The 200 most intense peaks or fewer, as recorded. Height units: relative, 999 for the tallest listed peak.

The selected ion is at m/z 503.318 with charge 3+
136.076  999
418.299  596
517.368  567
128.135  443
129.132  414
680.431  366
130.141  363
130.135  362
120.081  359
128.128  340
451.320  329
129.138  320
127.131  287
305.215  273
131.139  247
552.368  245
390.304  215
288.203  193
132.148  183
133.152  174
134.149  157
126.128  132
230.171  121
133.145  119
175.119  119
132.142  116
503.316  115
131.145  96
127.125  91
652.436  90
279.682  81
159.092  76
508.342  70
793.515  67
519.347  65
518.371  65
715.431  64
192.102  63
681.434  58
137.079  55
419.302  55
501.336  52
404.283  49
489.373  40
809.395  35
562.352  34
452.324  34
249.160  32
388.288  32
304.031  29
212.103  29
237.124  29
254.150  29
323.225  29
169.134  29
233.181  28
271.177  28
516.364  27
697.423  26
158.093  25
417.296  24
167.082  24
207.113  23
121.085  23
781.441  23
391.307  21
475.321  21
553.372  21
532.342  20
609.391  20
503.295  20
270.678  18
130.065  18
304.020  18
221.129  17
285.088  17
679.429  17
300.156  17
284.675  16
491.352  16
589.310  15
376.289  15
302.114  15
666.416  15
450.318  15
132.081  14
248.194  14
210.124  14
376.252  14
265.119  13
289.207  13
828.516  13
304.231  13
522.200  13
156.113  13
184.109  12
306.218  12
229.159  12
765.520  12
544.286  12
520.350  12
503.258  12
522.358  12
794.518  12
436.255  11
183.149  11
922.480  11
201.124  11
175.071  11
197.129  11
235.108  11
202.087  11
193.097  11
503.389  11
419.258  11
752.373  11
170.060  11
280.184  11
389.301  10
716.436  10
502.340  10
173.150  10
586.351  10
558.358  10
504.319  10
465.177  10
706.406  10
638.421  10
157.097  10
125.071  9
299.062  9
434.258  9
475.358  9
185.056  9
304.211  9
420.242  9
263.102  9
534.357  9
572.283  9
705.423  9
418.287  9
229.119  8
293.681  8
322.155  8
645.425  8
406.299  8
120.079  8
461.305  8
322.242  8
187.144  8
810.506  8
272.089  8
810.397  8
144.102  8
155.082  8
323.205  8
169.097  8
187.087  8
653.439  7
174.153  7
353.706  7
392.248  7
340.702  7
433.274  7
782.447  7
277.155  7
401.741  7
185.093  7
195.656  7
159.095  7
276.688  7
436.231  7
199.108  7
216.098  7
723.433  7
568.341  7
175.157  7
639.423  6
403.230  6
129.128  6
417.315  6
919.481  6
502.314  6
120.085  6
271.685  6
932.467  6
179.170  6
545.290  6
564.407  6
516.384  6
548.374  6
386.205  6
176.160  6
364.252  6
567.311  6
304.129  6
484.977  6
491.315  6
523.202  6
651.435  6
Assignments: 451.320: y(1); 552.368: y(2); 276.688: y(2)++; 715.431: y(3); 828.516: y(4); 418.299: b(1); 517.368: b(2); 680.431: b(3); 793.515: b(4); 534.357: y(2)-H2O; 697.423: y(3)-H2O; 810.506: y(4)-H2O; 390.304: a(1); 489.373: a(2); 652.436: a(3); 765.520: a(4); 503.316: p+++; 237.124: YT-CO internal; 249.160: YL-CO internal; 265.119: YT internal; 277.155: YL internal; 136.076: immonium Y; 305.215: tag ion; 126.128: reporter ion; 127.125: reporter ion; 127.131: reporter ion; 128.128: reporter ion; 128.135: reporter ion; 129.128: reporter ion; 129.132: reporter ion; 129.138: reporter ion; 130.135: reporter ion; 130.141: reporter ion; 131.139: reporter ion; 131.145: reporter ion; 132.142: reporter ion; 132.148: reporter ion; 133.145: reporter ion; 133.152: reporter ion; 134.149: reporter ion; 137.079: immonium Y M+1; 306.218: tag ion M+1; 391.307: a(1) M+1; 419.302: b(1) M+1; 452.324: y(1) M+1; 518.371: b(2) M+1; 553.372: y(2) M+1; 653.439: a(3) M+1; 681.434: b(3) M+1; 716.436: y(3) M+1; 794.518: b(4) M+1
Top hit: [TMTpro]-IVYLYTK[TMTpro]
Probability: 99%
Could also be: none in contention
Chemical formula: C61[13C]14H120N10[15N]4O17; Matched intensity: 74%; Stretches of unproven order: none

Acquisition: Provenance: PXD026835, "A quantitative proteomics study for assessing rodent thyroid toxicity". The origin of the sample is Rattus norvegicus. Protease for the digest: trypsin. Mass spectrometer: Q Exactive HF. Fragmentation method: HCD.